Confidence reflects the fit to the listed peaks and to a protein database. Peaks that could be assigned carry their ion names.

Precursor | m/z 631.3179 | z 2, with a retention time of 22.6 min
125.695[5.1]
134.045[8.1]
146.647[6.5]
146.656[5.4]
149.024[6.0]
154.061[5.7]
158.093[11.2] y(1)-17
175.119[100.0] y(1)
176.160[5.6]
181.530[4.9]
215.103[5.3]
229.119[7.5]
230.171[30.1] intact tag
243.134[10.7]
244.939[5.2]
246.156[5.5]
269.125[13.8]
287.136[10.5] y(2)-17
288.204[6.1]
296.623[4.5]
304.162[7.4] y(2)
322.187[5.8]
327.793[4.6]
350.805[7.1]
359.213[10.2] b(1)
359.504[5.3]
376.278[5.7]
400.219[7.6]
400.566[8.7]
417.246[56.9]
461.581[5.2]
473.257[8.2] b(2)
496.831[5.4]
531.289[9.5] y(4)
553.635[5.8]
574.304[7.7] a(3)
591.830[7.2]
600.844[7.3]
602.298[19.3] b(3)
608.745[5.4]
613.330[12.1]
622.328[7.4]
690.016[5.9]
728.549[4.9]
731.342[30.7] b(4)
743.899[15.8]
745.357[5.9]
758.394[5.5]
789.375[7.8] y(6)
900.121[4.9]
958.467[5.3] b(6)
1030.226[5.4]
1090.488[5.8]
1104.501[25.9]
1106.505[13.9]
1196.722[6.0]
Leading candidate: [TMT6plex]-ENEELNER, near certain
PTMs: a TMT 6/10/11-plex tag on the N-terminus
Chemical formula: C48[13C]4H85N14[15N]O21
Calculated monoisotopic mass: 1260.6149 Da
Error: +5.0 ppm
Bonds covered: 6 of 7
From protein: Rho-associated protein kinase 1 (Rock1, P70335)

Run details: The sample was obtained from Mus musculus. Sample conditions: material: spinal cord, Triton X-100 insoluble fraction; extract: 0.5% Triton X-100 insoluble fraction. The digesting enzyme was trypsin. Note that the instrument was Orbitrap Fusion Lumos.